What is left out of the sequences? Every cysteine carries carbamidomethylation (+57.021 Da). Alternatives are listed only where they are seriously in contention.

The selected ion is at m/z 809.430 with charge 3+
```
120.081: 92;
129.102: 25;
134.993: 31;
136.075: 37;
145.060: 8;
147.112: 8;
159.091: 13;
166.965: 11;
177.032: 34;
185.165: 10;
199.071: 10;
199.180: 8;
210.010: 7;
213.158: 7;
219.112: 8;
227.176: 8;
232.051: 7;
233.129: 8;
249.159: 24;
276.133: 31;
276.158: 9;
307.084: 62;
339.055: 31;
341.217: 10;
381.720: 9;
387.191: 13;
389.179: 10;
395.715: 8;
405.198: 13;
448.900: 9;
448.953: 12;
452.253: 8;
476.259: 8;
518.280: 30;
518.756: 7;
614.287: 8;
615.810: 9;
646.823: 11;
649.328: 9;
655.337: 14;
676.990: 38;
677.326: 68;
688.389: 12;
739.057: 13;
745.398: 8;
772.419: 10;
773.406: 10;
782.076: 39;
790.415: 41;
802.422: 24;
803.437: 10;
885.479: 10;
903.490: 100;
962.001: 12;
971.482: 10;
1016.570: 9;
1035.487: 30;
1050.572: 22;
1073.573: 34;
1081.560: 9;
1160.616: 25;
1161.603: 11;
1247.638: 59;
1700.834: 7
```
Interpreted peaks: y1 +K at 147.11, y2 +E at 276.16, y3 +E at 405.20, y4 +I at 518.28, y6 +GI at 688.39, y7 +N at 802.42, y9 +LT at 1016.57, y10 +G at 1073.57, y11 +S at 1160.62, y12 +S at 1247.64, b5 at 476.26, b7 +NS at 677.33, b8 +I at 790.42, b8^2 at 395.72, b9 +L at 903.49, b9^2 at 452.25, b10 +F at 1050.57, y1-18 at 129.10, y3-18 at 387.19, y12-17^2 at 615.81, b8-18 at 772.42, b8-17 at 773.41, b9-18 at 885.48, b11-17 at 1161.60, b16-18^2 at 803.44, internal-SG at 145.06, internal-IL-28 at 199.18, internal-IL at 227.18, internal-FQ at 276.13, imm. F at 120.08
ID: GPHLANSILFQSSGLTNGIIEEK with an M+1 precursor
Confidence: high, 90%
Other contenders: nothing close
Modifications: none
Elemental formula: C107H173N29O35
Calculated mass: 2424.2649 Da
From protein: Guanine nucleotide-binding protein-like 3 (GNL3, Q9BVP2)
Residues: 445-467
Precursor neutral mass: 2425.268 Da (M+1 peak)

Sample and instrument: Derived from Homo sapiens. Conditions of this sample: strain: HEK293; material: cells; method: affinity purification LC-MS/MS, Q Exactive; treatment: GST control bait. Digestion was done with trypsin. Peptides were fragmented with HCD.